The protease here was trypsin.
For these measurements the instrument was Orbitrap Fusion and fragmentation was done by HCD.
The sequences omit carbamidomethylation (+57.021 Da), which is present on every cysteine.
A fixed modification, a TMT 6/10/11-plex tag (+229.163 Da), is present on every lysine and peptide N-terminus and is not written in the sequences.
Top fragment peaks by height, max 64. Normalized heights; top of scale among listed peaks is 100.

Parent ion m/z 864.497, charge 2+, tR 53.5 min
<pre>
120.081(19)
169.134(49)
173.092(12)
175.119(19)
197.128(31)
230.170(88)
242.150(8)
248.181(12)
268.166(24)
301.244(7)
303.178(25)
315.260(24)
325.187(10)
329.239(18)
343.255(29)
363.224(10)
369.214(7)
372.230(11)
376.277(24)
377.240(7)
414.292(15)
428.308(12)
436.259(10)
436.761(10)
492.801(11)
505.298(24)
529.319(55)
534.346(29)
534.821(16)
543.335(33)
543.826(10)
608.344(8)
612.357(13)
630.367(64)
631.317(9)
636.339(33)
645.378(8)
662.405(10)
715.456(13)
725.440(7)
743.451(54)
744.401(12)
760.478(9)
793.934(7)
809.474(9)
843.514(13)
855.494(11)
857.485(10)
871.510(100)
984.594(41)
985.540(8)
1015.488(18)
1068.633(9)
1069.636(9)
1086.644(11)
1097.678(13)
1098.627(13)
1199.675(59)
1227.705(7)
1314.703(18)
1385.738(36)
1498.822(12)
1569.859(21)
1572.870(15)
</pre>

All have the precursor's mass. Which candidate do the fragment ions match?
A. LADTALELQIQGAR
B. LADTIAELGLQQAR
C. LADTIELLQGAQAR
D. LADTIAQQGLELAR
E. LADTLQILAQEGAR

The peptide is LADTLQILAQEGAR (E). b and y ions with a match: 10 for A, 11 for B, 11 for C, 11 for D and 18 for E.

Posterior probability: 0.99
Assignments:
175.119 → y1
230.170 → tag ion
242.150 → internal-LQ
303.178 → y3
315.260 → a1
343.255 → b1
414.292 → b2
529.319 → b3
612.357 → b4-18
630.367 → b4
631.317 → y6
715.456 → a5
725.440 → b5-18
743.451 → b5
744.401 → y7
843.514 → a6
855.494 → parent-18^2+
857.485 → y8
871.510 → b6
984.594 → b7
985.540 → y9
1097.678 → b8
1098.627 → y10
1199.675 → y11
1314.703 → y12
1385.738 → y13